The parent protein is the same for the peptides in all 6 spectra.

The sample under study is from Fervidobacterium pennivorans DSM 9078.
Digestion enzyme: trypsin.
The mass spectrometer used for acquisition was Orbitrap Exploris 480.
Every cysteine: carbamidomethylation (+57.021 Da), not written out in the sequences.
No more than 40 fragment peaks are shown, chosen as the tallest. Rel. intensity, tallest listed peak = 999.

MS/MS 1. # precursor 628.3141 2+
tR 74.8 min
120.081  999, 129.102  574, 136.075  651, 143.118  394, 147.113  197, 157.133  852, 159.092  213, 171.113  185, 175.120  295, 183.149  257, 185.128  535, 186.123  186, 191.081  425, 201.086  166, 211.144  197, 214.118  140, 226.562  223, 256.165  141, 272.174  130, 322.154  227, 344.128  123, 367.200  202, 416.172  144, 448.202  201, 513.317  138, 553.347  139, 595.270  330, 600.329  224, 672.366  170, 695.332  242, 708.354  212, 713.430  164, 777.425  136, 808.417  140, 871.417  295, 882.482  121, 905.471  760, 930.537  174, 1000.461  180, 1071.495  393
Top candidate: ALAEYLFGDEK, 0.99
Fragment annotation: immonium F at 120.081, a(2) at 157.133, immonium Y at 136.075, y(1)-H2O at 129.102, b(2) at 185.128, y(9) at 1071.495, y(5) at 595.270, y(7) at 871.417, y(6) at 708.354, b(4)-H2O at 367.200, y(4) at 448.202, y(1) at 147.113, y(8) at 1000.461, int. AE at 201.086, b(3) at 256.165, b(7) at 808.417

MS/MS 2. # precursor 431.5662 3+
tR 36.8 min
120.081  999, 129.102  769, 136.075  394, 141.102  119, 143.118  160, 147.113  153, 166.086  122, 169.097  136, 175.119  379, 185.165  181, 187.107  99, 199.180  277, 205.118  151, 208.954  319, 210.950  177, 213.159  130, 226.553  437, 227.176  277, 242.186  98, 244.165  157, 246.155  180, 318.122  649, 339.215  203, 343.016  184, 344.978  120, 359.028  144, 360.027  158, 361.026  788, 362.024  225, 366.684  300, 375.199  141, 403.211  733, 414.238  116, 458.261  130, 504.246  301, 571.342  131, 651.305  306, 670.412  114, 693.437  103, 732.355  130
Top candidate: KVTEIAFEEAR, 0.99
Fragment annotation: immonium F at 120.081, y(1) at 175.119, y(5) at 651.305, y(4) at 504.246, y(2) at 246.155, y(3) at 375.199, b(5) at 571.342, b(4) at 458.261

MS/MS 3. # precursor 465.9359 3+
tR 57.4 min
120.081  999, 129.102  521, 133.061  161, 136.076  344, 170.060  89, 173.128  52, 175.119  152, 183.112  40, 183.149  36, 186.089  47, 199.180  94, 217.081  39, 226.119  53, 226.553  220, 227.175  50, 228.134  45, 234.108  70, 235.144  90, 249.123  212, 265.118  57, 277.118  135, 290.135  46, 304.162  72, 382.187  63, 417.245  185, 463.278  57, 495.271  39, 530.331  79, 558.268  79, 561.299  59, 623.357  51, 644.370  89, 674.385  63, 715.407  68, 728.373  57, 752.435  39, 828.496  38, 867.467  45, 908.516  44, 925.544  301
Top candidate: LNDKPLANILER, 0.99
Fragment annotation: y(8) at 925.544, y(3) at 417.245, y(1) at 175.119, y(5) at 644.370, y(4) at 530.331, y(2) at 304.162, y(6) at 715.407, y(8)++ at 463.278, b(2) at 228.134, y(8)-NH3 at 908.516, b(7) at 752.435, y(7) at 828.496

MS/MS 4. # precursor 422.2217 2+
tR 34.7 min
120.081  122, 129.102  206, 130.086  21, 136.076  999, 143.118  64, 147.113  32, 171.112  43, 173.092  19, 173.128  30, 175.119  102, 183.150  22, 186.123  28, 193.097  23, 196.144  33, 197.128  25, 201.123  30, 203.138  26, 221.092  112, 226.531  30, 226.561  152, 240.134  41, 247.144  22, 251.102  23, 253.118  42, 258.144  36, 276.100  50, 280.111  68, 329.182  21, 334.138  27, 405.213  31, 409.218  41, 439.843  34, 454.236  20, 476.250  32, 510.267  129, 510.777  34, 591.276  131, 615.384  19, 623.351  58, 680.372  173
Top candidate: YGLTYAR, 0.99
Fragment annotation: immonium Y at 136.076, y(6) at 680.372, y(4) at 510.267, b(2) at 221.092, y(1) at 175.119, int. GL-CO at 143.118, y(5) at 623.351, int. GL at 171.112, y(3) at 409.218, a(2) at 193.097

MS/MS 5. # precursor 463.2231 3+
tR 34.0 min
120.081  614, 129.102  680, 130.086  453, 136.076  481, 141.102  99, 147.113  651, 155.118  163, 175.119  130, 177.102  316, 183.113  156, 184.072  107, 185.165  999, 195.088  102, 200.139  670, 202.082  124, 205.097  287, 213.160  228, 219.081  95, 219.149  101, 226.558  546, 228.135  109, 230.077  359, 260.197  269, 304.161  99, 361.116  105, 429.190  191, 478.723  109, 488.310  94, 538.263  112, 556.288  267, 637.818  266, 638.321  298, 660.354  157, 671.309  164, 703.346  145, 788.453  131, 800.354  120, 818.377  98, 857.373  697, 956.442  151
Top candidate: NLGFVGEETHER, 0.99
Fragment annotation: y(7) at 857.373, a(2) at 200.139, immonium F at 120.081, y(7)++ at 429.190, y(5) at 671.309, y(8) at 956.442, y(1) at 175.119, y(6) at 800.354, y(8)++ at 478.723, b(2) at 228.135, y(2) at 304.161

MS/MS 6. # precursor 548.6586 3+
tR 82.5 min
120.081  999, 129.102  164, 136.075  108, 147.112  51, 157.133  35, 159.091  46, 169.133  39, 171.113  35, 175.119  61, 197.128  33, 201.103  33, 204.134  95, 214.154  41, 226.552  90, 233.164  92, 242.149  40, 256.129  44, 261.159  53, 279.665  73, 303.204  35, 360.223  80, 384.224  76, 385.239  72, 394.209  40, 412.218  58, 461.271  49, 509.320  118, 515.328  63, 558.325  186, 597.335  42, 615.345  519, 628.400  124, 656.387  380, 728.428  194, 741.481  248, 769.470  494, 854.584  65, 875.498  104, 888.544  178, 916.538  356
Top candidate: RPVGVFLFLGPTGVGK, 0.99
Fragment annotation: immonium F at 120.081, y(7) at 615.345, b(7) at 769.470, b(6) at 656.387, b(8) at 916.538, a(7) at 741.481, y(8) at 728.428, y(6) at 558.325, a(8) at 888.544, y(1)-H2O at 129.102, b(5) at 509.320, y(9) at 875.498, y(2) at 204.134, int. FL-CO at 233.164, y(4) at 360.223, y(6)++ at 279.665, b(7)++ at 385.239, int. PTGVG at 412.218, int. FL at 261.159, y(1) at 147.112, y(5) at 461.271, int. GPT at 256.129, y(7)-H2O at 597.335, int. PV-CO at 169.133, int. LG at 171.113, y(3) at 303.204, int. PV at 197.128

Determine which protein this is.
ATPase with chaperone activity, ATP-binding subunit (Ferpe_0424, H9UAM1).

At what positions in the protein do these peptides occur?
LNDKPLANILER (40-51), YGLTYAR (52-58), KVTEIAFEEAR (86-96), RPVGVFLFLGPTGVGK (543-558), ALAEYLFGDEK (564-574), NLGFVGEETHER (678-689).

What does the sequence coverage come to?
Of 828 residues, they cover 69 (8%).